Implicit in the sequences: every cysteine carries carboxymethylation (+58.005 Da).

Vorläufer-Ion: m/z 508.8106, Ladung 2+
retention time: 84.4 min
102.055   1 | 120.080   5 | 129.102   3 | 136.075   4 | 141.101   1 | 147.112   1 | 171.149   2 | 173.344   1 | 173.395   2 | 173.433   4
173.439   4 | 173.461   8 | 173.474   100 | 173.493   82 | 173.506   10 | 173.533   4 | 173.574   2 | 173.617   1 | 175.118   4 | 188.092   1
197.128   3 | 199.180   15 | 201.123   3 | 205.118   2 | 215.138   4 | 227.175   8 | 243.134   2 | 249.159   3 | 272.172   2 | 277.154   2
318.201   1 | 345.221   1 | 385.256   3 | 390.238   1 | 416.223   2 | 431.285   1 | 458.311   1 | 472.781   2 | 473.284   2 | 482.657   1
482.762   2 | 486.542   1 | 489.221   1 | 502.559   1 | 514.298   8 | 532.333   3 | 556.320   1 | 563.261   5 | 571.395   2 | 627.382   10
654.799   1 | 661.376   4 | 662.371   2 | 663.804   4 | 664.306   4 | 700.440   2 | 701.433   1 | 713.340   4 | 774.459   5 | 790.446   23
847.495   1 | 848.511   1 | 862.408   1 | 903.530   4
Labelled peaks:
mz,ion
102.06,imm(E)
136.08,imm(Y)
175.12,y1
199.18,a2
227.18,b2
272.17,y2
385.26,y3
390.24,b3
514.30,y4
627.38,y5
790.45,y6
903.53,y7
Proposed sequence: ILYLEIPR
Est. probability: 99%
Molecular formula: C49H81N11O12 | Theoretical neutral mass: 1015.6066 Da | Precursor error: +0.0 ppm | Intensity explained: 21% | Backbone bonds with an ion: 7 of 7 | Neutral mass: 1015.607 Da | Residues the ladder does not order: none

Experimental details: Origin (species): Sus scrofa. Sample details: material: vocal fold; treatment: decellularized. Digestion was done with trypsin. MS used: Orbitrap Fusion.